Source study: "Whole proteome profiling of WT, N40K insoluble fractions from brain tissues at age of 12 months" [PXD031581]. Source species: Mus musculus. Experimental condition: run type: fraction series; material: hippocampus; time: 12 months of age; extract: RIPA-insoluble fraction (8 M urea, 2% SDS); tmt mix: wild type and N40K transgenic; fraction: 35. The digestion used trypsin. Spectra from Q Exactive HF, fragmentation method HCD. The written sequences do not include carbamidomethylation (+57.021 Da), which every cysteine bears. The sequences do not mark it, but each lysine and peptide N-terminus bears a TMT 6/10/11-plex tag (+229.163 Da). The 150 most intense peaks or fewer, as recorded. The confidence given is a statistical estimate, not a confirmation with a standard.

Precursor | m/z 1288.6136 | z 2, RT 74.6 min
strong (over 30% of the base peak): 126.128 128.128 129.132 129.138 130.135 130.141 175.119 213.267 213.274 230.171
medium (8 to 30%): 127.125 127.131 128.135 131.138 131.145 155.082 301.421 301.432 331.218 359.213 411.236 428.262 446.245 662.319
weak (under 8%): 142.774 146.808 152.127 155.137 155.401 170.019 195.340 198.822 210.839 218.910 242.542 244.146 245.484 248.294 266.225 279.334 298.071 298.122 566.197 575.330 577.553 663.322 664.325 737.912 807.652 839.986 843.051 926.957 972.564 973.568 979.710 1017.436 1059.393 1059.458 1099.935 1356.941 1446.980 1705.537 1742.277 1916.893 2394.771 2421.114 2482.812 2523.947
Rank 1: ESTDGSMNSYSSEGNLIFPGVR
Conf.: 90%
Formula: C106[13C]4H171N28[15N]O40S; Calculated mass: 2575.2063 Da; Matched intensity: 56%; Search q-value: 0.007; Protein: Regulating synaptic membrane exocytosis protein 2 (Rims2, Q9EQZ7); Position in protein: 1326-1347; Measured neutral mass: 2575.213 Da
Fragment matches:
175.12	y1+
428.26	y4+
575.33	y5+
972.56	y9+
359.21	b1+
446.25	b2+
662.32	b4+
411.24	y4-NH3+
331.22	a1+
230.17	cleaved tag
126.13	reporter ion
127.13	reporter ion
127.13	reporter ion
128.13	reporter ion
128.14	reporter ion
129.13	reporter ion
129.14	reporter ion
130.14	reporter ion
130.14	reporter ion
131.14	reporter ion
131.15	reporter ion
663.32	b4+ isotope
664.33	b4+ 2nd isotope
973.57	y9+ isotope